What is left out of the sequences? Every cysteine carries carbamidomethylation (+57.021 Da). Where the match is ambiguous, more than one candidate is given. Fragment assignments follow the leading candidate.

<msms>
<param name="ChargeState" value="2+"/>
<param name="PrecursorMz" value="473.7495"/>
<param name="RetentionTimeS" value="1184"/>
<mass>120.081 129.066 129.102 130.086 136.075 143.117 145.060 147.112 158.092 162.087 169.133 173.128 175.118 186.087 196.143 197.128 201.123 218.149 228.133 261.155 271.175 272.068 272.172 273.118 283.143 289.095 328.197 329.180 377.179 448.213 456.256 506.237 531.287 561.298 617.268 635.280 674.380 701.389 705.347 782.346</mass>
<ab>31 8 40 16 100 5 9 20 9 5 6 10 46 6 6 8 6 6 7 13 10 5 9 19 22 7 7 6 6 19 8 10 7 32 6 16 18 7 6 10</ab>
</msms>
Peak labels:
ion	m/z
y1 +R	175.12
y3 +SD	377.18
y4 +A	448.21
y5 +L	561.30
y6 +I	674.38
b2 +SG	145.06
b3 +Q	273.12
y1-NH3	158.09
y6-NH3++	329.18
First choice: SGQILASDR (prob. 99%)
Modifications: none | Calculated mass: 945.4880 Da | Explained intensity: 28% | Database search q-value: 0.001 | Measured neutral mass: 945.484 Da

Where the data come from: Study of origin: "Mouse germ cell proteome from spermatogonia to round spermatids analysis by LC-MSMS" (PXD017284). Biological source: Mus musculus. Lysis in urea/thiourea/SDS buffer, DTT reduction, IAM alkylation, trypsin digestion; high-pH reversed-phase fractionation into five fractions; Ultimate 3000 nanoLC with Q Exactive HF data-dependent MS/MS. Sample conditions: material: male germ cells; fraction: fraction 1. Enzyme: trypsin. MS/MS on Q Exactive HF, fragmentation by HCD.